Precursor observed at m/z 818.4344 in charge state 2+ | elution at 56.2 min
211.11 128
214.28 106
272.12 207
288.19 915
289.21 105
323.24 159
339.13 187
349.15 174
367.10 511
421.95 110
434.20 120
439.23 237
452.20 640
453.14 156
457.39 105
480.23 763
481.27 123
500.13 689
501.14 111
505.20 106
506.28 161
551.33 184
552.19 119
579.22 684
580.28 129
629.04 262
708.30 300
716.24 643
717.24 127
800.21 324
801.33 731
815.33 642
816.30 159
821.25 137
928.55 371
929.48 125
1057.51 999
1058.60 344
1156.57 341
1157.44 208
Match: [Gln->pyro-Glu]-QGTPLVEIVSEPDIR - near certain
Chemical formula: C72H118N18O25 | Theoretical neutral mass: 1634.8516 Da | Mass error: +1.6 ppm | Matched intensity: 75% | Bonds covered: 8 of 14 | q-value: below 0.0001 | Protein: Aspartyl/glutamyl-tRNA(Asn/Gln) amidotransferase subunit B (gatB, O30509) | Location: 145-159 | Protein's organism: Bacillus subtilis | Neutral mass: 1634.854 Da | Order not fixed by the main ion series: Q1-P4, S10-E11, P12-D13, I14-R15
Peaks accounted for: y2+ 288.19; a4+ 339.13; b4-H2O+ 349.15; b4+ 367.10; a5+ 452.20; b5+ 480.23; b5+ M+1 481.27; y4+ 500.13; y4+ M+1 501.14; a6+ 551.33; b6+ 579.22; b6+ M+1 580.28; b7+ 708.30; y6+ 716.24; y6+ M+1 717.24; y7+ 815.33; y7+ M+1 816.30; b8+ 821.25; y8+ 928.55; y8+ M+1 929.48; y9+ 1057.51; y9+ M+1 1058.60; y10+ 1156.57; y10+ M+1 1157.44

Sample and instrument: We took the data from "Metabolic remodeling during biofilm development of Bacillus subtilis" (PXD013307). Species sampled: Bacillus subtilis subsp. subtilis NCIB 3610 = ATCC 6051 = DSM 10. Sample details: strain: NCIB 3610; material: pellicle biofilm cells; time: 32 h. Proteins were subjected to digestion with trypsin. For these spectra the fragmentation method was HCD. The fragment scans are low resolution (about ±0.5 m/z).